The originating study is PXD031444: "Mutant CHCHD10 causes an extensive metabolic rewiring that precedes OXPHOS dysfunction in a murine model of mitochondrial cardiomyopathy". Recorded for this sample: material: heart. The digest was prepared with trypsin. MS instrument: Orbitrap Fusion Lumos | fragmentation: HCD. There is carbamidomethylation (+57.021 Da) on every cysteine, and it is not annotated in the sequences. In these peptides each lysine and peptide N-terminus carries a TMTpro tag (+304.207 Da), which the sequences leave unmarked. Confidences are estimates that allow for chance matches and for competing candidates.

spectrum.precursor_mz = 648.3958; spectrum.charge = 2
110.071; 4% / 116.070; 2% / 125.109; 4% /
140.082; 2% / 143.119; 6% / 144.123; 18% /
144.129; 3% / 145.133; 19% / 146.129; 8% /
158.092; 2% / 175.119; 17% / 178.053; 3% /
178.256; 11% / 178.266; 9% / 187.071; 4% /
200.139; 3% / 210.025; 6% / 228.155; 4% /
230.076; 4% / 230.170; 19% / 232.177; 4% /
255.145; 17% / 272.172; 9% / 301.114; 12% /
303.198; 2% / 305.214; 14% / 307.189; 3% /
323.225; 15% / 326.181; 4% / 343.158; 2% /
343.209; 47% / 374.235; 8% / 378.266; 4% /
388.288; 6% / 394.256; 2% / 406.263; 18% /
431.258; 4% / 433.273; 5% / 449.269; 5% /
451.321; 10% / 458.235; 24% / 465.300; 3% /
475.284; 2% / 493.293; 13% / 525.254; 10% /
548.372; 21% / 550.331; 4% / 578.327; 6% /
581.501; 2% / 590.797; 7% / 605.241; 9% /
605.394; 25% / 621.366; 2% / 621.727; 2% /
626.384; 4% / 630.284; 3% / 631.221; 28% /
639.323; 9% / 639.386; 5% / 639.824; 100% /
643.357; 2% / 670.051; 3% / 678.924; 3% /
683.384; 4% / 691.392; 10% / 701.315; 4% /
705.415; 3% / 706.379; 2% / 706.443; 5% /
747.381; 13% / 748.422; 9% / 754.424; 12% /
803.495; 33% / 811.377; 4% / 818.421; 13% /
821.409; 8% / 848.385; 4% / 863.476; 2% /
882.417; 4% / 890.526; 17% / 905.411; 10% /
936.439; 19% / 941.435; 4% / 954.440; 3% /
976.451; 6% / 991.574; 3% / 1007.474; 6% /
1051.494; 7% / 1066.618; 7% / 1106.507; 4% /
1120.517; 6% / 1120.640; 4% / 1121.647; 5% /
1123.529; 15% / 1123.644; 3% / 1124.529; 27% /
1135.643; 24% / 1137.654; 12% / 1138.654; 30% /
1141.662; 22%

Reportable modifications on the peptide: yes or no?
No reportable modification.

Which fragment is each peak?
intact tag = 305.214 | a1+ = 378.266 | b1+ = 406.263 | y1+ = 451.321 | a2+ = 465.300 | b2-H2O+ = 475.284 | b2+ = 493.293 | y2+ = 548.372 | y3+ = 605.394 | parent-H2O++ = 639.386 | b4+ = 691.392 | y4+ = 706.443 | b5+ = 748.422 | y5+ = 803.495 | y6+ = 890.526

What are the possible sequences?
TSPTGPK
Assignment confidence: 0.99
Next best: none found

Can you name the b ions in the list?
b1, b2, b4 and b5.

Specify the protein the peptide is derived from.
Microtubule-associated protein RP/EB family member 3 (Mapre3, Q6PER3), residues 161 to 167.

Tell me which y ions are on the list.
y1, y2, y3, y4, y5 and y6.